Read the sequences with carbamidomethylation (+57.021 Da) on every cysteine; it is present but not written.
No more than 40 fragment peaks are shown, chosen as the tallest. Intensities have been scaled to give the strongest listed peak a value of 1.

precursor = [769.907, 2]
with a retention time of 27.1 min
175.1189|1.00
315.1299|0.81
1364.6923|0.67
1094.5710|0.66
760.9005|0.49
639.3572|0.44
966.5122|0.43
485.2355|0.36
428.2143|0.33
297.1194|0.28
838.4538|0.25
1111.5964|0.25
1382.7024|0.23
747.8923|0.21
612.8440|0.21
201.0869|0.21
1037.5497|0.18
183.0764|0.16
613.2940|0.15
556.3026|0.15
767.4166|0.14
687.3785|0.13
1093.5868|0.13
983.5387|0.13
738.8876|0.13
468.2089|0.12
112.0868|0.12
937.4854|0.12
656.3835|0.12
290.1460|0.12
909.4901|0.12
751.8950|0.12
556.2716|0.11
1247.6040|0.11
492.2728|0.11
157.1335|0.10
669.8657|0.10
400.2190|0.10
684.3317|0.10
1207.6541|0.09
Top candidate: (fo)-TANLGAGAAQPLRDR
Reliability: 85%
Modifications: formylation on the N-terminus; Chemical formula: C63H107N23O22; Calculated monoisotopic mass: 1537.7961 Da; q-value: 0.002; Organism: Mus musculus; Measured neutral mass: 1537.799 Da; Residues whose order the peaks leave open: T1-A2, A9-Q10, P11-R13
Peak labels:
175.1189,y1
315.1299,b3
1364.6923,b14
1094.5710,y11-NH3
760.9005,precursor-H2O 2+
639.3572,y5-NH3
966.5122,y9-NH3
485.2355,b5
428.2143,b4
297.1194,b3-H2O
838.4538,y7-NH3
1111.5964,y11
612.8440,y12 2+
201.0869,b2
1037.5497,y10-NH3
183.0764,b2-H2O
613.2940,b7
556.3026,y11 2+
767.4166,y6-NH3
1093.5868,y11-H2O
983.5387,y9
468.2089,b5-NH3
112.0868,imm. R-NH3
656.3835,y5
290.1460,y2
909.4901,y8-NH3
556.2716,b6
492.2728,y9 2+
669.8657,y13 2+
400.2190,a4
684.3317,b8
1207.6541,y12-NH3

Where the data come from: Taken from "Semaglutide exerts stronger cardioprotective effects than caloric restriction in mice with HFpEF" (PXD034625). Sample: Mus musculus. Proteins from plasma digested with trypsin, peptides fractionated offline (Dionex Ultimate 3000), separated by Easy-nLC 1200 and measured on Orbitrap Exploris 480 or Q Exactive HF; DDA library runs, DIA for samples. Sample details: material: blood plasma. Protein cleavage by trypsin. Fragmentation was done with HCD.